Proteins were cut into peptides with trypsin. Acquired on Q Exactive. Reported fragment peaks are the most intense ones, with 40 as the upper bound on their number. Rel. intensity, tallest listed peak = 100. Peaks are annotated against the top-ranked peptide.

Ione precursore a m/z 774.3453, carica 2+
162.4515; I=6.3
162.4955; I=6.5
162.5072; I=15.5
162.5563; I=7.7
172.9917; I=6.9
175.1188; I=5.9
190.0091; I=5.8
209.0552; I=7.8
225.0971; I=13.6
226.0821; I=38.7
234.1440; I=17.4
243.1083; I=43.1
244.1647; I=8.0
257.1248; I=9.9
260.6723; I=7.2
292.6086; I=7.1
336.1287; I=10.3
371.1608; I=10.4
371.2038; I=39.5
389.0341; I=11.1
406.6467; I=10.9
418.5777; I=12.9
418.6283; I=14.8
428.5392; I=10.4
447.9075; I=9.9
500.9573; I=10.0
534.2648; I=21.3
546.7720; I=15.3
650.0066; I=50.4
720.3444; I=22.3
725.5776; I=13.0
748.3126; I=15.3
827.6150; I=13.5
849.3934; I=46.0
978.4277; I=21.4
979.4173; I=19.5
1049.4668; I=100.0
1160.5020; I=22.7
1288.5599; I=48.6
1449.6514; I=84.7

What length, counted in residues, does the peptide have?
A total of 12 residues.

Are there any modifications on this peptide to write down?
None.

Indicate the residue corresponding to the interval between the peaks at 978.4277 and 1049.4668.
A difference of 71.0391 is observed; it matches alanine (A), residue mass 71.0371.

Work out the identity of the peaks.
y2 234.1440, y3 371.2038, y4 534.2648, y5 720.3444, y6 849.3934, y7 978.4277, y8 1049.4668, b2 243.1083, y9-NH3 1160.5020, y10-NH3 1288.5599, b2-H2O 225.0971, b2-NH3 226.0821, int. QQ 257.1248

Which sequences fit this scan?
NQQQAEEWYHSK (99%)

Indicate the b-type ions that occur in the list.
b2.

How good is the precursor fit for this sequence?
Using the theoretical m/z of 774.3473, one obtains an error of -2.6 ppm.

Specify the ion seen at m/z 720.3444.
The signal at m/z 720.3444 is annotated y5: the last 5 residues (WYHSK), charge 1+.